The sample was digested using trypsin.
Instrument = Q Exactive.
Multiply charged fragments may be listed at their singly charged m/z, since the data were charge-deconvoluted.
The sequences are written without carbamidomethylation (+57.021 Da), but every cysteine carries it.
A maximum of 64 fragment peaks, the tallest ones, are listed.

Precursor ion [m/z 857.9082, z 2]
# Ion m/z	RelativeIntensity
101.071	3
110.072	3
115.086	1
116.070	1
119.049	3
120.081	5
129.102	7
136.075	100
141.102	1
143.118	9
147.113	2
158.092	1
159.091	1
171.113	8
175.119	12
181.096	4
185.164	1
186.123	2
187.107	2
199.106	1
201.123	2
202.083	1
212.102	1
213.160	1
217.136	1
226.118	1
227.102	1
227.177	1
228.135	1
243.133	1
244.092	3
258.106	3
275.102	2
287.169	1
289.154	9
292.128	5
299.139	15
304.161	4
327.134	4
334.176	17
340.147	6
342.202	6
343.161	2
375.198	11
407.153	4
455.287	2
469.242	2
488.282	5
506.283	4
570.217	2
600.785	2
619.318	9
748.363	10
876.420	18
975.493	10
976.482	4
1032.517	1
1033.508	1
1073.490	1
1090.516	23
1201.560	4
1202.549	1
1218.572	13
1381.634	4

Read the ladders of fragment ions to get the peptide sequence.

Precursor m/z 857.9082 at 2+ works out to 1713.802 Da neutral mass.

From the C-terminus, the y series, with water plus one proton (19.018) as its origin:
y1 175.119: +156.101 = R
y2 304.161: +129.042 = E
y3 375.198: +71.037 = A
y4 488.282: +113.084 = L/I
y5 619.318: +131.036 = M
y6 748.363: +129.045 = E
y7 876.420: +128.057 = Q
y8 975.493: +99.073 = V
y9 1090.516: +115.023 = D
y10 1218.572: +128.056 = Q
y11 1381.634: +163.062 = Y
Intact peptide (MH+) less the final y ion: 333.18 = an open gap

Take a proton (1.007) as the start and read the b series from the N-terminus:
b2 171.113: +170.106 = a gap that may be A + V, or G + L/I (this step gives no order)
b3 334.176: +163.063 = Y

Partial sequence: {170.106}YYQDVQEMLAER. Leu and Ile weigh the same, so both are written L.

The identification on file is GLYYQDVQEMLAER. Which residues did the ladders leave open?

GL weighs 170.106, for the gap of 170.106.
The peptide's calculated mass is 1713.803 Da.

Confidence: 99%
Fragment ions: imm Q 101.071 | imm Y 136.075 | a2 143.118 | y1-NH3 158.092 | b2 171.113 | y1 175.119 | internal-VQ 228.135 | internal-QD 244.092 | internal-QE 258.106 | internal-YQ 292.128 | internal-YY-CO 299.139 | y2 304.161 | internal-YY 327.134 | b3 334.176 | internal-QDV 343.161 | y3 375.198 | internal-YQD 407.153 | y4 488.282 | internal-YYQD 570.217 | y10-H2O++ 600.785 | y5 619.318 | y6 748.363 | y7 876.420 | y8 975.493 | y9-NH3 1073.490 | y9 1090.516 | y10-NH3 1201.560 | y10 1218.572 | y11 1381.634